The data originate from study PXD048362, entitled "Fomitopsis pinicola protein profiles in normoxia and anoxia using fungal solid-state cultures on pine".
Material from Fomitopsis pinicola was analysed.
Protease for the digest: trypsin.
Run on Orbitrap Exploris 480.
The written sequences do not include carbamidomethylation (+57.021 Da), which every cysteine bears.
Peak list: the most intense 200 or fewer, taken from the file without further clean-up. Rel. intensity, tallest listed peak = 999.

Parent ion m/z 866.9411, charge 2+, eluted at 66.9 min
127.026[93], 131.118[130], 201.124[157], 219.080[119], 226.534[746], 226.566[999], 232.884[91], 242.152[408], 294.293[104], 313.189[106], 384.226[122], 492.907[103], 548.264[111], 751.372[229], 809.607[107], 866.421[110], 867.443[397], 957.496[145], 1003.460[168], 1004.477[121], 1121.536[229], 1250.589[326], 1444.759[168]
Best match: LQAAVEGEALGAFAEEK (90%)
Modified residues: none | Theoretical neutral mass: 1731.8679 Da | Precursor error: -0.2 ppm | Explained intensity: 27% | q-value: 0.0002 | Precursor neutral mass: 1731.868 Da | Order not fixed by the main ion series: L1-Q2, G7-L10, G11-K17
Labelled peaks:
- b2, 242.152
- y12, 1250.589
- y7, 751.372
- y11, 1121.536
- b4, 384.226
- b3, 313.189